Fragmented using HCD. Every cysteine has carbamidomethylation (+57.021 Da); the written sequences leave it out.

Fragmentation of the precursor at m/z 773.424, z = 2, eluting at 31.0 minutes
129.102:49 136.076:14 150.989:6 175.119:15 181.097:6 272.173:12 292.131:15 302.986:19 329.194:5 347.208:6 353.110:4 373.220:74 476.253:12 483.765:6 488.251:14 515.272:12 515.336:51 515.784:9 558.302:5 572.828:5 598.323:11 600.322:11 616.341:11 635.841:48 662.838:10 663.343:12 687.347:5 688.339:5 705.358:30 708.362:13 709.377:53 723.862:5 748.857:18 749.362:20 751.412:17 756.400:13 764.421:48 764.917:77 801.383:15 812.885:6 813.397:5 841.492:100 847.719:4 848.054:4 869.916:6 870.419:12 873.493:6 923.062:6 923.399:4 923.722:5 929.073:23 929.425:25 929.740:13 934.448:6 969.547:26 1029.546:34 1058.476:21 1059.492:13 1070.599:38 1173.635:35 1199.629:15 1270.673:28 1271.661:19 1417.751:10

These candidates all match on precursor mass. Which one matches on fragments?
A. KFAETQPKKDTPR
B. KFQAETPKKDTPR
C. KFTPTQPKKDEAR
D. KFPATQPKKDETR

KFAETQPKKDTPR (A).

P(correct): 99%
Fragment ions: 175.119 is y1, 272.173 is y2, 329.194 is b3-H2O, 347.208 is b3, 373.220 is y3, 476.253 is b4, 488.251 is y4, 598.323 is y5-H2O, 600.322 is y10(2+), 616.341 is y5, 635.841 is y11(2+), 687.347 is b6-H2O, 688.339 is b6-NH3, 705.358 is b6, 709.377 is y12(2+), 764.421 is precursor-H2O(2+), 764.917 is precursor-NH3(2+), 841.492 is y7, 969.547 is y8, 1070.599 is y9, 1173.635 is b10, 1199.629 is y10, 1270.673 is y11, 1417.751 is y12